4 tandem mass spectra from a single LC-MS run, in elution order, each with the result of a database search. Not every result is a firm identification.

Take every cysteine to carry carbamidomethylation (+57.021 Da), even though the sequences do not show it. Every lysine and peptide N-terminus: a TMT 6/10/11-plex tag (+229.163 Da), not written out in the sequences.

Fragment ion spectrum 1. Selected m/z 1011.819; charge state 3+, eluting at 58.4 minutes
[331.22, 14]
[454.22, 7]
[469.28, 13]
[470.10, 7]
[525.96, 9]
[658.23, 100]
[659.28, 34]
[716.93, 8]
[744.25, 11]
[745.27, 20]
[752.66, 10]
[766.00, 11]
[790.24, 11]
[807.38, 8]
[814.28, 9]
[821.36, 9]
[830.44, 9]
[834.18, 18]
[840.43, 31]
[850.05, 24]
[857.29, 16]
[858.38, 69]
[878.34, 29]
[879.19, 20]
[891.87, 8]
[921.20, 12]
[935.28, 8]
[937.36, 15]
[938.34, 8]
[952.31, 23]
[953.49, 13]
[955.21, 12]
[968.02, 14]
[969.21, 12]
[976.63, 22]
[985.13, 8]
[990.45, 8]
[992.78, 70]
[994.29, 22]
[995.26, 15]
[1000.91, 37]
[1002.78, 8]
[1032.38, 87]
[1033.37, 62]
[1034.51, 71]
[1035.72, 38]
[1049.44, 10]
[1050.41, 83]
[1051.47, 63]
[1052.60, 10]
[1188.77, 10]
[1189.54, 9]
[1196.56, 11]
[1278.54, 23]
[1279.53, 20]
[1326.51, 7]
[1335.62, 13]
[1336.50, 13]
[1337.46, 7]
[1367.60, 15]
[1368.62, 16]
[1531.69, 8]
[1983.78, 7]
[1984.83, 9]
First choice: TPPPPAM(ox)IPMGPAYN(deam)GYPGGYPGDVDR
Reliability: outside chance, 30%
Could also be: none in contention
Ions assigned: y6+ = 658.23, y7+ = 821.36, y8+ = 878.34, y9+ = 935.28, y10+ = 1032.38, y13+ = 1367.60, y14++ = 766.00, y16++ = 850.05, y19+ = 1983.78, y19++ = 992.78, y20++ = 1049.44, b1+ = 331.22, b6+ = 790.24, b7+ = 937.36, b7++ = 469.28, b10+ = 1278.54, b11+ = 1335.62, b12++ = 716.93, b13++ = 752.66, b14++ = 834.18, b15++ = 891.87, b21++ = 1188.77, b17-NH3+ = 1984.83, b8+ or b18++ = 1050.41, y6+ iso1 = 659.28, y8+ iso1 = 879.19, b7+ iso1 = 938.34, y10+ iso1 = 1033.37, b10+ iso1 = 1279.53, b11+ iso1 = 1336.50, y13+ iso1 = 1368.62

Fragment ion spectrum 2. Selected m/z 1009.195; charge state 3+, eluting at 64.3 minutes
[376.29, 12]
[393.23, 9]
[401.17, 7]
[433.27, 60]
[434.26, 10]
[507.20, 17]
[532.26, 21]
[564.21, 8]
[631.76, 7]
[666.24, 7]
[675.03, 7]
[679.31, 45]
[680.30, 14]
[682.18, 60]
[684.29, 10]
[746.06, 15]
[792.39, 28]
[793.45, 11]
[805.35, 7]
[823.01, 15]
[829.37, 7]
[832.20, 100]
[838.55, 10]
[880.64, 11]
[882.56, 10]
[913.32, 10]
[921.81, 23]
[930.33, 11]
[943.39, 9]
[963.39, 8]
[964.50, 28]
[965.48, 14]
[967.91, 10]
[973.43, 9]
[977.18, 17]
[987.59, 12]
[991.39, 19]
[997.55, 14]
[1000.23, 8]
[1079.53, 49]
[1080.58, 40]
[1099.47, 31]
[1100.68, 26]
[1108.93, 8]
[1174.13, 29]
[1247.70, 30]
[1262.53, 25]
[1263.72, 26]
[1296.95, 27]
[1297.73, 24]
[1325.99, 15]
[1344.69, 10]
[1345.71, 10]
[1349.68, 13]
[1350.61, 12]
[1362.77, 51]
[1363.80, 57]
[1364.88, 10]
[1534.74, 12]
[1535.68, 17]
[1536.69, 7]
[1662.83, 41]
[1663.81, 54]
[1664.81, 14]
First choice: YGGPPPDSVYSGQQPSVGTEIFVGK isolated at M+1
Reliability: favoured, 65%
Could also be: YGGPPPDSVYSGQ(deam)QPSVGTEIFVGK - outside chance, 15%; YGGPPPDSVYSGQQ(deam)PSVGTEIFVGK - outside chance, 5%
Source protein: Heterogeneous nuclear ribonucleoprotein Q (SYNCRIP, O60506)
Protein positions: 144-168
Species: Homo sapiens
Ions assigned for the first candidate: y1+ = 376.29, y2+ = 433.27, y3+ = 532.26, y4+ = 679.31, y5+ = 792.39, y8+ = 1079.53, y11+ = 1362.77, y12++ = 746.06, y14++ = 838.55, y16++ = 963.39, b1+ = 393.23, b3+ = 507.20, b7+ = 913.32, b9+ = 1099.47, b10+ = 1262.53, b10++ = 631.76, b11+ = 1349.68, b13+ = 1534.74, b14+ = 1662.83, b14++ = 832.20, b15++ = 880.64, b17++ = 973.43, b23++ = 1296.95, y11-H2O+ = 1344.69, y14-H2O++ = 829.37, b14-H2O++ = 823.01, b17-H2O++ = 964.50, y2+ iso1 = 434.26, y4+ iso1 = 680.30, y5+ iso1 = 793.45, y8+ iso1 = 1080.58, b11+ iso1 = 1350.61

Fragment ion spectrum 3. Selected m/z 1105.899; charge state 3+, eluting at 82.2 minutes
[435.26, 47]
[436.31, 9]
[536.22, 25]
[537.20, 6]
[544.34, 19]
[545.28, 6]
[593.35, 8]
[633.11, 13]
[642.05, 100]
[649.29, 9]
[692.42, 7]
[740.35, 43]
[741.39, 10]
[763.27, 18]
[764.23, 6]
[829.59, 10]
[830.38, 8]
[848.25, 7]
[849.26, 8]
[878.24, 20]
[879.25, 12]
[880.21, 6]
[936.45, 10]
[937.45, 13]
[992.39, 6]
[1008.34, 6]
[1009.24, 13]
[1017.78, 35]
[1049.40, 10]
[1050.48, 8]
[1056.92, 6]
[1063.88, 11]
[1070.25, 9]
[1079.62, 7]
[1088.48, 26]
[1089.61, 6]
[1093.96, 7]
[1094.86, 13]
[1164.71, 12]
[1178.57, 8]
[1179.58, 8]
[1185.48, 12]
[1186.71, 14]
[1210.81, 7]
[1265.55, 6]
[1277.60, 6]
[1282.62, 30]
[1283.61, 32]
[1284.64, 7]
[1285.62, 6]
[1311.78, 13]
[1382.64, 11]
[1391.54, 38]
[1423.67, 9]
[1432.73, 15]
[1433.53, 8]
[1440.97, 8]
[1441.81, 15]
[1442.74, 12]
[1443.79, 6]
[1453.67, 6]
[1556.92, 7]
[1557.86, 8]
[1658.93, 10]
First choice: NSLPVPVLETYNTCDTPPPLN(deam)NLTPYR
Reliability: favoured, 75%
Could also be: NSLPVPVLETYNTCDTPPPLNN(deam)LTPYR - outside chance, 20%
The fragments leave the site open.
Source protein: Actin-binding protein WASF2 (WASF2, Q9Y6W5)
Protein positions: 114-140
Species: Homo sapiens
Ions assigned for the first candidate: y3+ = 435.26, y4+ = 536.22, y5+ = 649.29, y6+ = 763.27, y7+ = 878.24, y9+ = 1088.48, y10+ = 1185.48, y10++ = 593.35, y11+ = 1282.62, y11++ = 642.05, y12++ = 692.42, y16++ = 937.45, b3+ = 544.34, b5+ = 740.35, b7+ = 936.45, b9+ = 1178.57, b12+ = 1556.92, b13++ = 829.59, b16++ = 1017.78, b21++ = 1277.60, y11-NH3+ = 1265.55, b16-H2O++ = 1008.34, b17-H2O++ = 1056.92, y3+ iso1 = 436.31, y4+ iso1 = 537.20, b3+ iso1 = 545.28, b5+ iso1 = 741.39, y6+ iso1 = 764.23, y7+ iso1 = 879.25, y9+ iso1 = 1089.61

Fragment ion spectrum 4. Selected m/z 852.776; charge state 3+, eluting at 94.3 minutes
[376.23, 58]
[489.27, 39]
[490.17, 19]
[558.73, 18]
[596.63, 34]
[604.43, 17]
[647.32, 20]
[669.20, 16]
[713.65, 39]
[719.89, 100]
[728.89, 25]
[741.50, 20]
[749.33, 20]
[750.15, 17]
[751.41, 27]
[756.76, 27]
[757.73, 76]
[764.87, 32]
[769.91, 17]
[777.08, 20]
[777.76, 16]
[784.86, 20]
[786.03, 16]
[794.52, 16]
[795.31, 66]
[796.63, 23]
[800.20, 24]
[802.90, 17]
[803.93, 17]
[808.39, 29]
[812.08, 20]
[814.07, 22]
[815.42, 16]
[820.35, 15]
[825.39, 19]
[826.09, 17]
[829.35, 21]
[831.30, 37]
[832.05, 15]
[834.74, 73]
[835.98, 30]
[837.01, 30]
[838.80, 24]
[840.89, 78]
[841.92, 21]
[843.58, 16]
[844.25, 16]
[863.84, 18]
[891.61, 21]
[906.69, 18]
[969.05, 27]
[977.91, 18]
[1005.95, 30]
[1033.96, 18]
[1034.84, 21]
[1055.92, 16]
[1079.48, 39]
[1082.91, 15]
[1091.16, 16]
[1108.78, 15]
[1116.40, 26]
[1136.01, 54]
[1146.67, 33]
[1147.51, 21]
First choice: unknown

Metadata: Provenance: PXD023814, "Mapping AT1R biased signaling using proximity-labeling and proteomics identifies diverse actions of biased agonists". The sample was prepared from Homo sapiens. Experimental condition: material: cells (streptavidin-enriched proximity-labeled proteins); genotype: doxycycline-inducible AT1R-APEX overexpression; extract: biotin-streptavidin enrichment; method: TMT multiplexed labeling, Orbitrap. Digestion enzyme: trypsin. The data were collected using CID fragmentation. Low-resolution MS/MS; allow 0.5 m/z on fragment masses.